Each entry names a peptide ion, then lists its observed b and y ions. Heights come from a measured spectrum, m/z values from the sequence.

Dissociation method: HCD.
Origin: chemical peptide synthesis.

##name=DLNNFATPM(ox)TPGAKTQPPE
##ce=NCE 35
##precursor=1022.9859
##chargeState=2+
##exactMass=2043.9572
(148.060; 1.0) = y1
(229.118; 5.4) = b2
(245.113; 43.7) = y2
(342.166; 100.0) = y3
(343.161; 17.3) = b3
(457.204; 8.7) = b4
(470.225; 1.2) = y4
(604.273; 10.2) = b5
(675.310; 2.0) = b6
(685.835; 0.6) = y13++
(699.367; 5.9) = y6
(770.404; 0.9) = y7
(776.357; 2.6) = b7
(827.426; 0.9) = y8
(924.479; 9.0) = y9
(1025.526; 2.7) = y10
(1172.562; 0.4) = y11
(1269.614; 5.6) = y12
(1370.662; 0.8) = y13

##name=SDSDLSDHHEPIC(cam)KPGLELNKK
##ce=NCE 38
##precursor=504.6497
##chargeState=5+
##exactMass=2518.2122
(147.113; 33.7) = y1
(203.066; 100.0) = b2
(275.208; 14.2) = y2
(290.098; 4.0) = b3
(389.251; 21.8) = y3
(405.125; 8.7) = b4
(449.771; 42.1) = y8++
(466.271; 7.9) = y12+++
(502.335; 20.4) = y4
(513.819; 5.2) = y9++
(518.209; 2.3) = b5
(593.834; 12.6) = y10++
(600.658; 3.5) = y15+++
(610.744; 2.7) = b11++
(631.377; 12.9) = y5
(650.376; 2.6) = y11++
(668.011; 6.8) = y17+++
(698.903; 16.8) = y12++
(705.705; 4.9) = y18+++
(744.048; 2.9) = y19+++
(744.461; 6.7) = y6
(763.424; 3.0) = y13++
(801.483; 20.2) = y7
(831.953; 5.4) = y14++
(898.536; 92.9) = y8
(1026.631; 5.5) = y9
(1186.661; 5.4) = y10
(1396.798; 3.5) = y12

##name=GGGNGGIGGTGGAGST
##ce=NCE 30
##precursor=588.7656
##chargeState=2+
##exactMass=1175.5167
(115.050; 5.0) = b2
(120.066; 100.0) = y1
(172.072; 18.8) = b3
(207.098; 53.5) = y2
(264.119; 7.2) = y3
(286.115; 32.4) = b4
(335.156; 7.3) = y4
(343.136; 9.3) = b5
(400.158; 6.1) = b6
(449.199; 12.1) = y6
(513.242; 18.8) = b7
(550.247; 18.7) = y7
(570.263; 8.5) = b8
(607.268; 13.0) = y8
(664.290; 49.7) = y9
(842.375; 15.0) = b12
(913.412; 12.3) = b13
(970.434; 18.6) = b14

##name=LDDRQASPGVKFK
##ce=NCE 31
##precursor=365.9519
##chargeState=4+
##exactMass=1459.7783
(147.113; 14.1) = y1
(211.642; 1.0) = y3++
(229.118; 5.6) = b2
(261.176; 1.9) = y4++
(289.687; 1.2) = y5++
(294.181; 32.4) = y2
(338.213; 100.0) = y6++
(350.175; 0.8) = b6++
(373.221; 5.0) = y10+++
(381.729; 8.3) = y7++
(393.691; 1.3) = b7++
(411.563; 5.6) = y11+++
(422.276; 29.2) = y3
(449.905; 7.6) = y12+++
(521.345; 13.5) = y4
(578.366; 58.3) = y5
(675.419; 94.1) = y6
(699.342; 1.7) = b6
(762.451; 6.5) = y7
(786.374; 1.4) = b7
(940.448; 0.7) = b9

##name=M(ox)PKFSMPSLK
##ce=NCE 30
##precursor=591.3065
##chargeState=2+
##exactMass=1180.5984
(147.113; 100.0) = y1
(245.095; 10.5) = b2
(260.197; 30.6) = y2
(373.190; 8.5) = b3
(444.282; 47.8) = y4
(469.262; 32.3) = y8++
(517.789; 22.2) = y9++
(662.354; 36.7) = y6
(738.331; 29.4) = b6
(809.423; 75.7) = y7
(922.416; 37.8) = b8
(937.518; 36.1) = y8
(1034.570; 17.6) = y9
(1035.500; 32.7) = b9

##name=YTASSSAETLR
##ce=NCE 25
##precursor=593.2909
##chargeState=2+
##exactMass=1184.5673
(175.119; 2.9) = y1
(265.118; 39.8) = b2
(288.203; 1.8) = y2
(336.155; 3.9) = b3
(389.251; 4.0) = y3
(423.187; 7.2) = b4
(425.717; 2.4) = y8++
(461.235; 6.6) = y9++
(510.219; 1.0) = b5
(511.759; 6.9) = y10++
(518.293; 8.1) = y4
(589.330; 18.3) = y5
(597.251; 0.9) = b6
(676.362; 22.3) = y6
(763.394; 32.5) = y7
(797.331; 2.1) = b8
(850.427; 43.2) = y8
(921.464; 100.0) = y9
(1022.511; 15.5) = y10

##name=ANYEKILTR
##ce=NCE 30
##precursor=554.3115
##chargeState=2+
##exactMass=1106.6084
(175.119; 22.6) = y1
(186.087; 76.9) = b2
(276.167; 25.1) = y2
(315.719; 7.5) = y5++
(349.151; 29.6) = b3
(380.240; 4.0) = y6++
(389.251; 54.2) = y3
(461.771; 100.0) = y7++
(478.193; 18.0) = b4
(502.335; 84.5) = y4
(518.793; 60.9) = y8++
(606.288; 4.1) = b5
(630.430; 84.9) = y5
(719.372; 13.3) = b6
(759.472; 75.0) = y6
(832.456; 4.9) = b7
(922.536; 59.7) = y7
(933.504; 1.9) = b8
(1036.579; 1.3) = y8

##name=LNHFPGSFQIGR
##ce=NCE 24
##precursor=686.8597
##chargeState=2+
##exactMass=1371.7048
(175.119; 3.4) = y1
(228.134; 3.7) = b2
(365.193; 35.2) = b3
(504.767; 2.9) = y9++
(512.262; 47.1) = b4
(573.296; 30.5) = y10++
(620.352; 2.6) = y5
(630.318; 3.9) = y11++
(764.405; 2.4) = y7
(861.458; 100.0) = y8
(1008.526; 24.2) = y9
(1145.585; 2.9) = y10

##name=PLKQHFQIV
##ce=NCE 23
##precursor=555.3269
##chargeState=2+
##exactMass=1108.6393
(118.086; 1.7) = y1
(211.144; 7.1) = b2
(231.170; 9.7) = y2
(339.239; 2.6) = b3
(359.229; 3.0) = y3
(440.245; 30.0) = b7++
(450.259; 3.2) = y7++
(467.298; 2.0) = b4
(496.787; 100.0) = b8++
(506.297; 6.4) = y4
(506.801; 2.6) = y8++
(604.357; 8.3) = b5
(643.356; 4.0) = y5
(751.425; 7.9) = b6
(771.415; 2.8) = y6
(879.484; 10.7) = b7
(899.510; 13.8) = y7
(992.568; 1.2) = b8
(1012.594; 3.6) = y8

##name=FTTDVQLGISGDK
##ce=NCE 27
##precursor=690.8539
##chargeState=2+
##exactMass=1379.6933
(147.113; 45.8) = y1
(249.123; 77.1) = b2
(406.193; 53.1) = y4
(465.198; 42.5) = b4
(519.277; 15.6) = y5
(564.266; 13.8) = b5
(566.796; 24.0) = y11++
(576.299; 93.5) = y6
(689.383; 62.7) = y7
(805.409; 20.2) = b7
(817.441; 98.5) = y8
(916.510; 58.7) = y9
(1031.537; 56.5) = y10
(1132.584; 100.0) = y11
(1233.632; 24.2) = y12

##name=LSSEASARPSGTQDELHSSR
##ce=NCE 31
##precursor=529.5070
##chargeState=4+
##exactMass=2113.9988
(175.119; 4.0) = y1
(201.123; 26.0) = b2
(243.625; 14.0) = y4++
(262.151; 2.1) = y2
(300.167; 6.3) = y5++
(349.183; 15.0) = y3
(364.688; 7.5) = y6++
(422.201; 3.1) = y7++
(486.242; 26.0) = y4
(514.254; 6.6) = y14+++
(543.264; 23.9) = y15+++
(566.943; 54.0) = y16+++
(599.326; 12.4) = y5
(609.958; 31.2) = y17+++
(638.968; 100.0) = y18+++
(657.308; 9.7) = y12++
(667.979; 79.4) = y19+++
(728.369; 7.9) = y6
(735.358; 4.0) = y13++
(770.877; 10.1) = y14++
(814.393; 29.3) = y15++
(815.389; 10.1) = b16++
(843.396; 11.0) = y7
(849.911; 60.1) = y16++
(914.433; 14.6) = y17++
(971.454; 4.1) = y8

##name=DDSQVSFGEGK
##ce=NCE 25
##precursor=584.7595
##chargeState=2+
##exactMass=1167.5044
(147.113; 16.2) = y1
(204.134; 18.3) = y2
(231.061; 31.6) = b2
(318.093; 10.0) = b3
(390.198; 18.9) = y4
(446.152; 21.6) = b4
(469.733; 22.8) = y9++
(537.267; 21.3) = y5
(545.220; 16.1) = b5
(624.299; 100.0) = y6
(723.367; 68.1) = y7
(851.426; 17.4) = y8
(938.458; 20.7) = y9

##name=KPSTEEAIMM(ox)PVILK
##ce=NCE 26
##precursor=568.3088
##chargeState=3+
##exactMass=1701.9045
(147.113; 10.6) = y1
(187.144; 0.4) = y3++
(226.155; 1.8) = b2
(260.197; 8.6) = y2
(285.205; 6.4) = y5++
(313.187; 0.7) = b3
(336.664; 3.9) = b6++
(358.722; 8.3) = y6++
(372.182; 12.5) = b7++
(373.281; 5.9) = y3
(414.235; 0.5) = b4
(424.243; 40.1) = y7++
(428.724; 6.3) = b8++
(472.349; 1.5) = y4
(480.785; 8.5) = y8++
(494.244; 6.4) = b9++
(516.303; 3.3) = y9++
(543.277; 4.4) = b5
(567.762; 6.6) = b10++
(569.402; 82.8) = y5
(665.823; 2.3) = b12++
(672.320; 19.0) = b6
(716.438; 50.5) = y6
(722.365; 2.3) = b13++
(743.357; 100.0) = b7
(778.907; 1.7) = b14++
(787.912; 1.1) = y14++
(847.478; 68.4) = y7
(856.441; 62.3) = b8
(960.562; 6.9) = y8
(987.482; 12.7) = b9
(1031.599; 1.5) = y9
(1134.517; 3.8) = b10